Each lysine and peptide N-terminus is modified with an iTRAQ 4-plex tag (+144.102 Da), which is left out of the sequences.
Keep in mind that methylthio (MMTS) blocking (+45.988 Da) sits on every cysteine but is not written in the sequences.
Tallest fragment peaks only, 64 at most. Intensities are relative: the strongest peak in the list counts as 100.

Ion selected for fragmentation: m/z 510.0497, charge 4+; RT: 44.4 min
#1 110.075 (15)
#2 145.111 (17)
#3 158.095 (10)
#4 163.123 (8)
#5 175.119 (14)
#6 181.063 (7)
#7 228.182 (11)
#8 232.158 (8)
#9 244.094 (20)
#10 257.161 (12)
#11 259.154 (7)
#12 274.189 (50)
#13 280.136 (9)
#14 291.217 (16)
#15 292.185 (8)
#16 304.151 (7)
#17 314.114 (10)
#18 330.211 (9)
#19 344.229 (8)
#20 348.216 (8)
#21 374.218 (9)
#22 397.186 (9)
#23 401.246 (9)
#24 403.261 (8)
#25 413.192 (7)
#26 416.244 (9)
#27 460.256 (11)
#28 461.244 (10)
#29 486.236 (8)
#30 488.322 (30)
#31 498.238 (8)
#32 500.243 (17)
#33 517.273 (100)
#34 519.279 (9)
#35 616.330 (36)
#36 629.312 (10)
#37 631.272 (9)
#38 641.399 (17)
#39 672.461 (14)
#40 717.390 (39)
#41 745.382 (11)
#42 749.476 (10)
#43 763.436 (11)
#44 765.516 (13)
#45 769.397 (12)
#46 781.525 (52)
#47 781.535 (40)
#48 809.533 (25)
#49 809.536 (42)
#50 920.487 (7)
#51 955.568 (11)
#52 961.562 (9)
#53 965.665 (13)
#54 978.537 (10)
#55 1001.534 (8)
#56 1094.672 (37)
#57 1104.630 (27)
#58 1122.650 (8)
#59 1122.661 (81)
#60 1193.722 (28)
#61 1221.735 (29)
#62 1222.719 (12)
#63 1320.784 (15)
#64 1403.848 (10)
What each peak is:
  175.12 y1
  274.19 y2
  460.26 y4
  517.27 y5
  717.39 y7
  809.54 b4
  1122.66 b7
  1221.74 b8
  1320.78 b9
  158.10 y1-NH3
  257.16 y2-NH3
  500.24 y5-NH3
  1403.85 b10-H2O
  781.54 a4
  1094.67 a7
  244.09 int GGE
  145.11 intact tag
Assignment: RVKHPSEVVTVGGEVR, probability 99%
Mods: only the fixed ones; Chemical formula: C83[13C]6H153N27[15N]2O25; Monoisotopic mass: 2036.1734 Da; Mass error: -1.8 ppm; Bond coverage: 8 of 15; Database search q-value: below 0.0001; Order taken from the database: R1-H4, P5-E7, T10-V11, G13-E14

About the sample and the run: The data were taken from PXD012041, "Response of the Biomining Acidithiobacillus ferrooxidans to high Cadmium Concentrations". Taxon: Acidithiobacillus ferrooxidans ATCC 53993. Enzyme used for proteolysis: trypsin. Which instrument? TripleTOF 5600.